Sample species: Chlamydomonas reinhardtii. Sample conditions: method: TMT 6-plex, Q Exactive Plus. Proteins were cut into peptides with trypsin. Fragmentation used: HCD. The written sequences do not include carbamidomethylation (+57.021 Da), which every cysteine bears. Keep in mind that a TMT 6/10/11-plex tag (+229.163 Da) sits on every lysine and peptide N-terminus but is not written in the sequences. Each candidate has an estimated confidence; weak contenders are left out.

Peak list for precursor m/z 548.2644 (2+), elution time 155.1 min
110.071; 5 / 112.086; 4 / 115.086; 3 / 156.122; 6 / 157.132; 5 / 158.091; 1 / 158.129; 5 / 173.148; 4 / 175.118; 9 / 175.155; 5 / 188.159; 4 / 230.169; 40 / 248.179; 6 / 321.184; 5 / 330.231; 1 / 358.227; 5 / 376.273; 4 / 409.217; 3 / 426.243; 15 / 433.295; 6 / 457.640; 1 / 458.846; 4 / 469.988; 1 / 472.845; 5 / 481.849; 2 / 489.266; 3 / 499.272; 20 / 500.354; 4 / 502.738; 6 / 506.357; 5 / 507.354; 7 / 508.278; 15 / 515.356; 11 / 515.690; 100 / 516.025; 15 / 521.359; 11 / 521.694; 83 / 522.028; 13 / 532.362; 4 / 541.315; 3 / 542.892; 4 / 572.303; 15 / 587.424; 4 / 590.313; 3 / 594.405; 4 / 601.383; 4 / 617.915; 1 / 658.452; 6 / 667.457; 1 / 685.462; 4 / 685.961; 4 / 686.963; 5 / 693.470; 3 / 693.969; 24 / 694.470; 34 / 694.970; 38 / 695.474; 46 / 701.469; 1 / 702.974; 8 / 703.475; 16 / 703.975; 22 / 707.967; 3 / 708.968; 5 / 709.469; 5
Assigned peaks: 175.118 y1 +R | 426.243 y4 +PPG | 358.227 b1 +Q | 489.266 b2 +M | 158.091 y1-NH3 | 409.217 y4-NH3 | 572.303 b3-H3PO4 | 330.231 a1 | 499.272 precursor-H3PO4++ | 112.086 R-NH3 immonium | 230.169 whole tag
Likeliest peptide: QMT[Phospho]PPGR
Confidence: 90%
Modified residues: phosphorylation on T3 | Chemical formula: C40[13C]4H76N12[15N]O15PS | Monoisotopic mass: 1094.5147 Da | Bond coverage: 4 of 6 | Organism: Chlamydomonas reinhardtii | Observed mass: 1094.514 Da